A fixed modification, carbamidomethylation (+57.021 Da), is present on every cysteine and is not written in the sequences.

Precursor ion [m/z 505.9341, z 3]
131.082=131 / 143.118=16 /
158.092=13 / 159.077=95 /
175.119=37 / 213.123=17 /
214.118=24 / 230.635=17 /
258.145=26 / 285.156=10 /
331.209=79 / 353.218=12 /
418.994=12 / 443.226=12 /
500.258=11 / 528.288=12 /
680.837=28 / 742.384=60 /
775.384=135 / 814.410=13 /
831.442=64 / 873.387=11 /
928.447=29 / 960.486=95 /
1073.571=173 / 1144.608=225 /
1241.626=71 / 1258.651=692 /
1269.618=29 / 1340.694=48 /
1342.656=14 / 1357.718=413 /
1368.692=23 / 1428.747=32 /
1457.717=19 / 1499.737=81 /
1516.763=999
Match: SAVNAIETRQDGVR (99%)
Calculated mass: 1514.7801 Da; Error: +0.2 ppm; Explained intensity: 60%; Backbone bonds with an ion: 9 of 13; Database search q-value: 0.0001; From protein: Ribonuclease E (rne, P21513); Species: Escherichia coli; Observed mass: 1514.780 Da; Residues whose order the peaks leave open: T8-D11, G12-V13
Fragment ions:
1258.651	y11
1357.718	y12
1144.608	y10
1073.571	y9
131.082	a2
159.077	b2
960.486	y8
331.209	y3
1241.626	y11-NH3
831.442	y7
1340.694	y12-NH3
175.119	y1
1428.747	y13
258.145	b3
214.118	internal VN
814.410	y7-NH3
158.092	y1-NH3
443.226	b5
528.288	y9-H2O^2+
500.258	precursor-NH3^3+
285.156	internal AVN

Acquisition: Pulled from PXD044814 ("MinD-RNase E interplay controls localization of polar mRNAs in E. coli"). Taxonomy: Escherichia coli. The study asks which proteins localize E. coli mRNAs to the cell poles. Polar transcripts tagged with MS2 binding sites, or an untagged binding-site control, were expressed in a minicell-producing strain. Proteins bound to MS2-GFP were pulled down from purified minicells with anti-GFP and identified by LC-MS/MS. The sample: strain: chi1488 (minicell-producing); material: minicells (cell poles); extract: anti-GFP pull-down of MS2-GFP-bound RNA, on-bead tryptic digest. Protein digestion was performed with trypsin. Data were collected on Q Exactive Plus. Fragment peaks have been charge-reduced to 1+ wherever their charge could be determined.